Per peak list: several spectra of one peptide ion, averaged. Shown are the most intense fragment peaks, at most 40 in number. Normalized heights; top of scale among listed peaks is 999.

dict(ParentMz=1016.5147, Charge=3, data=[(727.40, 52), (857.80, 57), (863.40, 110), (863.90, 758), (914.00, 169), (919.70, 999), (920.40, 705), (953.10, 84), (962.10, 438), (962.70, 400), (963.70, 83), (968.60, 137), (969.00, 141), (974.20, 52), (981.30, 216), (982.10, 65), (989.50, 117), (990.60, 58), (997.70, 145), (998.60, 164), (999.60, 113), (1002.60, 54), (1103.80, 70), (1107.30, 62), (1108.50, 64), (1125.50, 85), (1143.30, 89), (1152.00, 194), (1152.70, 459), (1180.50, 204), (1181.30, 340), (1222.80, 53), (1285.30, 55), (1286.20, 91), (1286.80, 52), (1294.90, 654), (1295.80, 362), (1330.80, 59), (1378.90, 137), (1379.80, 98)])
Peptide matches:
- SGFPAPMGPPSVPPSFRPEDELEHLTKK | very likely
Elemental formula: C138H211N35O41S; Bonds covered: 8 of 27; From protein: Lipoma-preferred partner homolog (Lpp, Q5XI07); Residues the ladder does not order: S1-F3, P4-A5, P6-M7, P10-V12, P14-D20, E21-K28
Fragment assignments: 727.40 b8-H2O | 863.90 y23^3+ | 919.70 y25^3+ | 953.10 y16-H2O^2+ | 962.10 y16^2+ | 968.60 b19^2+ or y26^3+ | 997.70 y8 | 1002.60 y17-H2O^2+ | 1103.80 y19^2+ | 1125.50 b12 | 1143.30 y20-H2O^2+ | 1152.00 y20^2+ | 1180.50 y21^2+ | 1222.80 b13 | 1294.90 y23^2+ | 1378.90 y25^2+

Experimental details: Sample source (organism): Rattus norvegicus. For these spectra the fragmentation method was CID. MS2 resolution: low (0.5 m/z tolerance).